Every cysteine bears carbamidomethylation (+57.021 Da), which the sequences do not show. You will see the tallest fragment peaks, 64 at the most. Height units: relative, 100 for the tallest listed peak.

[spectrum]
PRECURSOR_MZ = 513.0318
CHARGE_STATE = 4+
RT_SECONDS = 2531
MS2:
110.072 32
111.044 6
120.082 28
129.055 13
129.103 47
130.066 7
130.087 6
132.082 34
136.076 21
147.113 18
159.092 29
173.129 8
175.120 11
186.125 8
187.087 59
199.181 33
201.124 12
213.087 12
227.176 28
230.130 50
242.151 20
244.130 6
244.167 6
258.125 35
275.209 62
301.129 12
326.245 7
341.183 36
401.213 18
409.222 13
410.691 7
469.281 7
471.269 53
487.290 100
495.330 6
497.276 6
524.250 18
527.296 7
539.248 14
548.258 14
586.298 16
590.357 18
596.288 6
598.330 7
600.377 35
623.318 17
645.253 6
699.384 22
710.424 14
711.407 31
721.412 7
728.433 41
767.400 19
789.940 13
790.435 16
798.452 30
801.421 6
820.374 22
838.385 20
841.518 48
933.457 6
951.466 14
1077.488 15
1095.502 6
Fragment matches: 147.113 (y1+ +K), 275.209 (y2+ +K), 487.290 (y4+ +PD), 600.377 (y5+ +L), 728.433 (y6+ +Q), 841.518 (y7+ +L), 721.412 (y14++), 789.940 (y15++ +H), 258.125 (b2+ +AW), 1095.502 (b11+), 548.258 (b11++), 129.103 (y1-H2O+), 130.087 (y1-NH3+), 469.281 (y4-H2O+), 710.424 (y6-H2O+), 711.407 (y6-NH3+), 1077.488 (b11-H2O+), 539.248 (b11-H2O++), 596.288 (b12-NH3++), 230.130 (a2+), 173.129 (SI-CO internal), 199.181 (IL-CO internal), 201.124 (SI internal), 213.087 (PD internal), 227.176 (IL internal), 242.151 (LQ internal), 244.130 (DK internal), 301.129 (WN internal), 341.183 (PDK internal), 110.072 (imm. H), 159.092 (imm. W), 790.435 (y15++ M+1)
Putative IDs:
  AWNVHGAQSGSILQLPDKK: 99%
PTMs: none | Formula: C91H145N27O27 | Cleavages seen: 10 of 18 | Protein match: Sialic acid-binding Ig-like lectin 10 (SIGLEC10, Q96LC7) | Precursor neutral mass: 2048.098 Da

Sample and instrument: The specimen is from Homo sapiens. The technique used to fragment the peptides was HCD.